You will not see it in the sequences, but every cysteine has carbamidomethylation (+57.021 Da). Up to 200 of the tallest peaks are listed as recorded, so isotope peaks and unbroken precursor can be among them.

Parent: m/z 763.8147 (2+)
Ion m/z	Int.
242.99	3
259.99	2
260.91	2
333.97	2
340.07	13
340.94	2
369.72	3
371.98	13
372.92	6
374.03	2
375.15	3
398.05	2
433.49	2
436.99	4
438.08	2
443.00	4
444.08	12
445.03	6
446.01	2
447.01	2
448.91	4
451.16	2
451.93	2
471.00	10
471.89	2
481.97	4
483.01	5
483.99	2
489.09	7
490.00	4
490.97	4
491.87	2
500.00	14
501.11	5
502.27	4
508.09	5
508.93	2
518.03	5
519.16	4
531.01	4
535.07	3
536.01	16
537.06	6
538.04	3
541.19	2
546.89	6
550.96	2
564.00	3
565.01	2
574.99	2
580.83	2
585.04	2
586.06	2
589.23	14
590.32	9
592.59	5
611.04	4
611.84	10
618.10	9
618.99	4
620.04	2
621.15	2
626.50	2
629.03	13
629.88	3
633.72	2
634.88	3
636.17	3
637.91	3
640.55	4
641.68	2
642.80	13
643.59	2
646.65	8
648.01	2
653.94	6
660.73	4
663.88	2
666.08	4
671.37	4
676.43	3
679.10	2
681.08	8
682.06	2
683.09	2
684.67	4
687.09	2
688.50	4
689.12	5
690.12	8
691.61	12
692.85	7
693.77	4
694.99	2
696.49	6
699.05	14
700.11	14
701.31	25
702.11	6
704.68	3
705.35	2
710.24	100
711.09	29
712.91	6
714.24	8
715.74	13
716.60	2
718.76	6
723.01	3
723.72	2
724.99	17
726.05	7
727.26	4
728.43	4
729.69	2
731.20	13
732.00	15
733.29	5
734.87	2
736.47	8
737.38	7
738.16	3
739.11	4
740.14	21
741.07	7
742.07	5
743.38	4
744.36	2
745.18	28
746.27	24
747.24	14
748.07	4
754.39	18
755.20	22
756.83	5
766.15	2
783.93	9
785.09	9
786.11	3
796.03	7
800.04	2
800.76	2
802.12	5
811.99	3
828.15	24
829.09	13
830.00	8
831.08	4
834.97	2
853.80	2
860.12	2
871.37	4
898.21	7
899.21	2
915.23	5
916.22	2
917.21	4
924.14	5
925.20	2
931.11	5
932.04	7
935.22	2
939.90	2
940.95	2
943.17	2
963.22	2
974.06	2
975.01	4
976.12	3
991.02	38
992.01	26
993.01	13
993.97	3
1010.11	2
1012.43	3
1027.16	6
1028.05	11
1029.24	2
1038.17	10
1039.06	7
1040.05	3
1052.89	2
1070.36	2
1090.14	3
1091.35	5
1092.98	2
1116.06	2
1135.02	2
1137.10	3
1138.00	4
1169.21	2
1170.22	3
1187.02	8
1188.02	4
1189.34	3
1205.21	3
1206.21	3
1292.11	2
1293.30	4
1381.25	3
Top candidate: YASDVYAQECPSH 0.99
Elemental formula: C65H91N17O24S; Precursor mass error: +0.3 ppm; Share of listed intensity explained: 22%; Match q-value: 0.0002; Observed mass: 1525.615 Da; Residues the ladder does not order: Y1-A2, S3-D4, A7-Q8, S12-H13
Assigned peaks: 242.99 y(2), 340.07 y(3), 436.99 b(4), 500.00 y(4), 501.11 y(4) M+1, 508.09 a(5), 518.03 b(5)-H2O, 536.01 b(5), 537.06 b(5) M+1, 629.03 y(5), 629.88 y(5) M+1, 646.65 y(11)++, 681.08 b(6)-H2O, 682.06 b(6)-H2O M+1, 699.05 b(6), 739.11 y(6)-H2O, 740.14 y(6)-NH3, 741.07 y(6)-NH3 M+1, 828.15 y(7), 829.09 y(7) M+1, 898.21 b(8), 899.21 b(8) M+1, 991.02 y(8), 992.01 y(8) M+1, 1027.16 b(9), 1170.22 b(10)-NH3

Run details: Untargeted LC-MS runs of samples labelled Opuntia (prickly pear cactus), in two groups coded E and EndoR that were acquired on different occasions. The protease used was trypsin. The technique used to fragment the peptides was CID. Fragments were measured at unit resolution, so match them within 0.5 m/z.